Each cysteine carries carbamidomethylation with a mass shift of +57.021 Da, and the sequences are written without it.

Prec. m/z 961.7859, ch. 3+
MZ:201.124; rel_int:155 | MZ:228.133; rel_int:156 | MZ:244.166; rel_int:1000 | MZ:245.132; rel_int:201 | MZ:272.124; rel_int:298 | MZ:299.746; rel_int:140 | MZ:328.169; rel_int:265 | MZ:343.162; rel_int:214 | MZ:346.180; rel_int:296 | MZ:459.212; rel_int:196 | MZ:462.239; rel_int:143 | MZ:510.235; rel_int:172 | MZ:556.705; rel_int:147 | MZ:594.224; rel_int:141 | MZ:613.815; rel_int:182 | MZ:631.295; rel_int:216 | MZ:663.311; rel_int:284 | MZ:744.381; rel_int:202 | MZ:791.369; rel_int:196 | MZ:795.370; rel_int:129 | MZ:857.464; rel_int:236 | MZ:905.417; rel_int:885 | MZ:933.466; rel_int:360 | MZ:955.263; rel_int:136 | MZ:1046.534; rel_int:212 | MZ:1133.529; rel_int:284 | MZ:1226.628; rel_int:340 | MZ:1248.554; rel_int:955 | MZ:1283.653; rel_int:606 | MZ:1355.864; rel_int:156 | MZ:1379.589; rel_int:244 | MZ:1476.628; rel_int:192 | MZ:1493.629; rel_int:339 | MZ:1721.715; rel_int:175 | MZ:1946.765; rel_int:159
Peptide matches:
#1 LMTIMATLMGVDLNMDDINQSNSMPK	highly likely
Chemical formula: C119H203N31O41S5 | Monoisotopic mass: 2882.3356 Da | Bond coverage: 11 of 25 | Source protein: Heat shock protein STI1 (STI1, P15705) | Protein positions: 184-209 | Taxon: Saccharomyces cerevisiae
Peaks accounted for:
228.133  LN internal
244.166  y2+
245.132  b2+
272.124  GVD internal
328.169  b3-H2O+
343.162  DLN internal
346.180  b3+
462.239  y4+
663.311  y6+
744.381  b7-H2O+
791.369  y7+
857.464  b8-H2O+
905.417  y8+
1133.529  y10+
1248.554  y11+
1379.589  y12+
1476.628  y13-NH3+
1493.629  y13+

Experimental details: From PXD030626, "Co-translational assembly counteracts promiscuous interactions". Species sampled: Saccharomyces cerevisiae. Recorded for this sample: material: affinity pull-down eluate. The peptides result from digestion with trypsin. Note that the instrument was Orbitrap Fusion Lumos. Charge deconvolution was applied to those fragments whose charge was readable.